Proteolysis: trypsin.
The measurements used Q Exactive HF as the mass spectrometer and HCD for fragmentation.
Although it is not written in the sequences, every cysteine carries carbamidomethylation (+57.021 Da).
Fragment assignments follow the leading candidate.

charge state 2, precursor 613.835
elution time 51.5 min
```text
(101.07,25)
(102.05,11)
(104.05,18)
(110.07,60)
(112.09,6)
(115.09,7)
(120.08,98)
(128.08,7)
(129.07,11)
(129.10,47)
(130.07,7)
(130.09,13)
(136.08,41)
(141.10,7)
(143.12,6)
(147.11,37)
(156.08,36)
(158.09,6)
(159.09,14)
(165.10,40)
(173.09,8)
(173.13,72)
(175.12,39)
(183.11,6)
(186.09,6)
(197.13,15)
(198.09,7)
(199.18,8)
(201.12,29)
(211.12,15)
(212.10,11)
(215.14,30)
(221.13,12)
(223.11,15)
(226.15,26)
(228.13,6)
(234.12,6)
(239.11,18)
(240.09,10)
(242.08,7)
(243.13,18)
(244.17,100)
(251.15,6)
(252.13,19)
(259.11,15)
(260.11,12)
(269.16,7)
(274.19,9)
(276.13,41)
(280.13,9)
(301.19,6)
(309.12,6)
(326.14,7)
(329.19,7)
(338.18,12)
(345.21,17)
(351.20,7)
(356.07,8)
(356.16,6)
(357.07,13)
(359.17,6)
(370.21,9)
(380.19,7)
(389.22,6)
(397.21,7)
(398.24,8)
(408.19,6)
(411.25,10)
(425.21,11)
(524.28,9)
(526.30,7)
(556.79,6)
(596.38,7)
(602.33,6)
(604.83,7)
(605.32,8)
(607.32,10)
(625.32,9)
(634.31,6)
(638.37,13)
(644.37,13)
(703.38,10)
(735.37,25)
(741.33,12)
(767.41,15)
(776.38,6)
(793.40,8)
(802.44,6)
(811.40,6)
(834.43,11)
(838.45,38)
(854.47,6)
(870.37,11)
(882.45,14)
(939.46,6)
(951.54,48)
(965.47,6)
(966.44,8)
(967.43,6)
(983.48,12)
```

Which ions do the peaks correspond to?
101.07 = immonium Q; 102.05 = immonium E; 110.07 = immonium H; 112.09 = immonium R-NH3; 120.08 = immonium F; 158.09 = y1-NH3+; 175.12 = y1+; 259.11 = b2-NH3+; 274.19 = y2+; 276.13 = b2+; 389.22 = b3+; 411.25 = y3+; 604.83 = parent-H2O++; 605.32 = parent-NH3++; 638.37 = y5+; 767.41 = y6+; 838.45 = y7+; 951.54 = y8+

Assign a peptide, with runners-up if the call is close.
FQLAENIHVR
Match probability: 99%

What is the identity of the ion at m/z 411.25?
Peak m/z 411.25 -> y3+: the last 3 residues (HVR), charge 1+.

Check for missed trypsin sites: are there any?
The peptide contains none.